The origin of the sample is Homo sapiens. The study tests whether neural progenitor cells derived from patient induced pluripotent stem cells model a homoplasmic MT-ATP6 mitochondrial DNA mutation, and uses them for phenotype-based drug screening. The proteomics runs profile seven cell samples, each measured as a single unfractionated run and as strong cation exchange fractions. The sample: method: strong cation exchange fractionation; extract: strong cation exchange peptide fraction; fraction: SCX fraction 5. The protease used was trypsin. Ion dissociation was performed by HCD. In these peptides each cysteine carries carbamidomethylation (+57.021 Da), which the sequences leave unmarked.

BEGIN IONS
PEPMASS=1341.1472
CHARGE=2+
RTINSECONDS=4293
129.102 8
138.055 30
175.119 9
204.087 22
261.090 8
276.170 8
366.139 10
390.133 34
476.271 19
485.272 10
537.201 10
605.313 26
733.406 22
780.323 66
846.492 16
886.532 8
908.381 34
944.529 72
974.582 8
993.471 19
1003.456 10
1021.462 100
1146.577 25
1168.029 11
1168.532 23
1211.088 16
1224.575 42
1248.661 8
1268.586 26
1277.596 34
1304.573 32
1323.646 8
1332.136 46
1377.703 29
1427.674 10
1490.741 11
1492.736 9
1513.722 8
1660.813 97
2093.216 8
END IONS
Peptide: MEEFKDQLPADECNKLKEEISK
Assignment confidence: 99%
Modifications: only the fixed ones | Formula: C114H185N29O41S2 | Calculated mass: 2680.2724 Da | Share of listed intensity explained: 73% | Bonds covered: 16 of 21 | Neutral mass: 2680.280 Da | Order not shown by the fragments: M1-E2, K5-D6, P9-A10, C13-N14, S21-K22
What each peak is:
ion	m/z
y1-H2O	129.102
b2	261.090
int. FK	276.170
b3	390.133
y4	476.271
int. KDQL	485.272
b4	537.201
y5	605.313
y6	733.406
b6	780.323
y7	846.492
b7	908.381
y8	974.582
a8	993.471
b8-H2O	1003.456
b8	1021.462
y19(2+)	1146.577
b19(2+)	1168.029
b19(2+) M+1	1168.532
b20(2+)	1224.575
y10	1248.661
b11	1304.573
parent-H2O(2+)	1332.136
y11	1377.703
y12	1492.736
y14	1660.813